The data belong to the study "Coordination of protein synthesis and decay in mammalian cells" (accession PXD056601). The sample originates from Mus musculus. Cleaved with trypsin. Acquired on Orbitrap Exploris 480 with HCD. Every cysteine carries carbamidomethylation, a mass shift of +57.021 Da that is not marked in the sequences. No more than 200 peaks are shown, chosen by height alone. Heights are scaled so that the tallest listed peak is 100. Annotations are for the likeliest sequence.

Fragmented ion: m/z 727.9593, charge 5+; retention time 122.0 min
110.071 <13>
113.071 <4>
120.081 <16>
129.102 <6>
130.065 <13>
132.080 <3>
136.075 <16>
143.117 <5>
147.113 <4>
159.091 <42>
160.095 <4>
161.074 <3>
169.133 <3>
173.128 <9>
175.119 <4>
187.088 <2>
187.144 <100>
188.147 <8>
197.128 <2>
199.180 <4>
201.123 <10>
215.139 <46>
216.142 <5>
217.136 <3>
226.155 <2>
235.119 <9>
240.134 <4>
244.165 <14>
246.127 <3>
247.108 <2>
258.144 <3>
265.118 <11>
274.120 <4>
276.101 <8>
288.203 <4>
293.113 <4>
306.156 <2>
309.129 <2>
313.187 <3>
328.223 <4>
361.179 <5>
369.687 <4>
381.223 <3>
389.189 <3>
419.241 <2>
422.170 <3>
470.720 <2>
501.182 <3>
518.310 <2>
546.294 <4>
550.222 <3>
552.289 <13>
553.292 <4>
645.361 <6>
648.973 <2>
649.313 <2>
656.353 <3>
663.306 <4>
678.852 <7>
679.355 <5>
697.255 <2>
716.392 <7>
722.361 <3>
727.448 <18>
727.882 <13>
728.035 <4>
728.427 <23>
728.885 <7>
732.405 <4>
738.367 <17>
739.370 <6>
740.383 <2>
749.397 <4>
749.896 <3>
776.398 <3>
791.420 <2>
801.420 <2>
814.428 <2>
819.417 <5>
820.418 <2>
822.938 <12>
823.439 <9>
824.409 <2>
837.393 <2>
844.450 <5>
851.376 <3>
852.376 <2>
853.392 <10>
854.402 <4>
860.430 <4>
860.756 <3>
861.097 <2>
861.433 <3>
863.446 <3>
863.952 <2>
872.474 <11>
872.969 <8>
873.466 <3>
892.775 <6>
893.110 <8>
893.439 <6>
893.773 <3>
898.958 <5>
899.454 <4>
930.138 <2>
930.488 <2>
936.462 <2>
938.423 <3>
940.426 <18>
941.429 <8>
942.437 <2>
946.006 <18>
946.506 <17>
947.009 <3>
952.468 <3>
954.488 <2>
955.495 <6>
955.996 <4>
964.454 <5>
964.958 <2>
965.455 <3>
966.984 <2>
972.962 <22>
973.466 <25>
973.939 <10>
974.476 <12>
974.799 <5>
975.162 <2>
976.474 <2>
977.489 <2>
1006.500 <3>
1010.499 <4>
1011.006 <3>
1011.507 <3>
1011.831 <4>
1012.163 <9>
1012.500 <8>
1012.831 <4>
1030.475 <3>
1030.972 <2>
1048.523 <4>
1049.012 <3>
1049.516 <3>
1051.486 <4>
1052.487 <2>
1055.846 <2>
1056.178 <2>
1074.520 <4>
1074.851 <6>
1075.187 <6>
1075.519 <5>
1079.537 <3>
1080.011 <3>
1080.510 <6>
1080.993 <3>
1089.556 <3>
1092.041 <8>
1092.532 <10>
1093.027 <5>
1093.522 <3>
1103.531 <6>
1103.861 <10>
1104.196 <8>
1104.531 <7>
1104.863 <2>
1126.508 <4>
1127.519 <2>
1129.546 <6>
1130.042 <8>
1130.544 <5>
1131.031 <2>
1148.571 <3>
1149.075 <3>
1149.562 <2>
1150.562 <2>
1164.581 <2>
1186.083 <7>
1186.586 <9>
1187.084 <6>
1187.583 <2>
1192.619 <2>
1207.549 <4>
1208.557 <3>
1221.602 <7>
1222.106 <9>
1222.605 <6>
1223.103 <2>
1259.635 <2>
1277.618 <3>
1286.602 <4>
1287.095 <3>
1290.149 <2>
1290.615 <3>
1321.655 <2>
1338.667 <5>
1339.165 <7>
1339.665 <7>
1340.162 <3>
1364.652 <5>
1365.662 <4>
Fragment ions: 147.11 (y1+) | 244.17 (y2+) | 381.22 (y3+) | 552.29 (y5+) | 738.37 (y6+) | 369.69 (y6++) | 853.39 (y7+) | 940.43 (y8+) | 470.72 (y8++) | 1126.51 (y9+) | 972.96 (y16++) | 648.97 (y16+++) | 1030.48 (y17++) | 1080.01 (y18++) | 1129.55 (y19++) | 1186.08 (y20++) | 1221.60 (y21++) | 860.43 (y22+++) | 1338.67 (y23++) | 892.78 (y23+++) | 1074.52 (y28+++) | 1103.53 (y29+++) | 215.14 (b2+) | 328.22 (b3+) | 129.10 (y1-H2O+) | 226.16 (y2-H2O+) | 964.45 (y16-NH3++) | 197.13 (b2-H2O+) | 187.14 (a2+) | 173.13 (int(IS-CO)) | 201.12 (int(IS)) | 235.12 (int(PH)) | 240.13 (int(ISG-H2O)) | 258.14 (int(ISG)) | 274.12 (int(WS)) | 276.10 (int(SGM)) | 306.16 (int(PHA)) | 309.13 (int(GNH)) | 419.24 (int(PHAI)) | 518.31 (int(PHAIV)) | 656.35 (int(PLRGTM)) | 110.07 (immonium H) | 136.08 (immonium Y) | 159.09 (immonium W) | 160.10 (immonium W iso1) | 188.15 (a2+ iso1) | 216.14 (b2+ iso1) | 553.29 (y5+ iso1) | 649.31 (y16+++ iso1) | 739.37 (y6+ iso1) | 854.40 (y7+ iso1) | 893.11 (y23+++ iso1) | 893.44 (y23+++ iso2) | 893.77 (y23+++ iso3) | 941.43 (y8+ iso1) | 942.44 (y8+ iso2) | 964.96 (y16-NH3++ iso1) | 965.46 (y16-NH3++ iso2) | 973.47 (y16++ iso1) | 1030.97 (y17++ iso1) | 1074.85 (y28+++ iso1) | 1075.19 (y28+++ iso2) | 1075.52 (y28+++ iso3) | 1080.51 (y18++ iso1) | 1103.86 (y29+++ iso1) | 1104.20 (y29+++ iso2) | 1104.53 (y29+++ iso3) | 1127.52 (y9+ iso1) | 1130.04 (y19++ iso1) | 1130.54 (y19++ iso2) | 1186.59 (y20++ iso1) | 1187.08 (y20++ iso2) | 1187.58 (y20++ iso3) | 1222.11 (y21++ iso1) | 1222.61 (y21++ iso2) | 1223.10 (y21++ iso3) | 1339.17 (y23++ iso1) | 1339.67 (y23++ iso2) | 1340.16 (y23++ iso3)
Shortlist: {"TLISGMIDEPHAIVVDPLRGTMYWSDWGNHPK": "high, 99%"}
PTMs: none | Formula: C164H247N43O47S2 | Theoretical neutral mass: 3634.7701 Da | Matched intensity: 54% | Protein's organism: Mus musculus